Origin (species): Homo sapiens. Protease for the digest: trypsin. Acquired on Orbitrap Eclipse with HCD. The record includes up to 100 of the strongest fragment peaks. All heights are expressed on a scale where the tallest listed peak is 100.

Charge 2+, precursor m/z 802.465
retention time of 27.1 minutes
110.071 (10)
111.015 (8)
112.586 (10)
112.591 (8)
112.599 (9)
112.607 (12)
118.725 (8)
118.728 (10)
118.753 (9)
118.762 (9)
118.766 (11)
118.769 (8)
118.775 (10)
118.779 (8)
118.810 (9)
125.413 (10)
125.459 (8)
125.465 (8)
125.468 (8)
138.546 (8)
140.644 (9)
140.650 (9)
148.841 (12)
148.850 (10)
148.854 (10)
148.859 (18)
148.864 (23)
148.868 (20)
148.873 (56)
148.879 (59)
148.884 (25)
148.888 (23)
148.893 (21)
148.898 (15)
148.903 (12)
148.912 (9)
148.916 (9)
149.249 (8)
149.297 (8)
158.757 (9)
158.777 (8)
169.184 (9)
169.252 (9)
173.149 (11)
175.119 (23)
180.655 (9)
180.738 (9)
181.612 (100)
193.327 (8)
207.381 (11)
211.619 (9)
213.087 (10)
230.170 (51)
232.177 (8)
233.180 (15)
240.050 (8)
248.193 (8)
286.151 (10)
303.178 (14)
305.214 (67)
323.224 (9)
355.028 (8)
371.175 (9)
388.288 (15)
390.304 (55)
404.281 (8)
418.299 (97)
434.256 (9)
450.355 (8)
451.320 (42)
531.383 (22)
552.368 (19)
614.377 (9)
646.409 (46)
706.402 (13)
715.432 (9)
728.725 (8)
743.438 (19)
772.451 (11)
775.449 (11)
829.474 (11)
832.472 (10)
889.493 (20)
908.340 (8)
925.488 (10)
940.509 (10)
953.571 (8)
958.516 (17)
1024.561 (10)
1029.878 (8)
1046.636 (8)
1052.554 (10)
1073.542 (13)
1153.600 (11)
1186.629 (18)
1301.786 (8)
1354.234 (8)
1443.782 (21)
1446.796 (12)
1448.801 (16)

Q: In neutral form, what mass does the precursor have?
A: The value is 1602.915 Da, the product of (m/z − 1.00728) and 2.

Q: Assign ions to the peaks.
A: 305.214 = intact tag; 390.304 = a(1); 418.299 = b(1); 451.320 = y(1); 531.383 = b(2); 552.368 = y(2); 646.409 = b(3); 715.432 = y(3); 772.451 = y(4); 775.449 = b(4); 829.474 = y(5); 832.472 = b(5); 889.493 = b(6); 940.509 = y(6)-H2O; 958.516 = y(6); 1024.561 = a(7); 1052.554 = b(7); 1073.542 = y(7); 1153.600 = b(8); 1186.629 = y(8)

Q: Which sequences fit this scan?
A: [TMTpro]-IIDEGGYTK[TMTpro]
Conf.: very high, 99%

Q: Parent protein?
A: Tigger transposable element-derived protein 1 (TIGD1, Q96MW7), residues 172 to 180.

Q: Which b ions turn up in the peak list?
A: b1, b2, b3, b4, b5, b6, b7 and b8.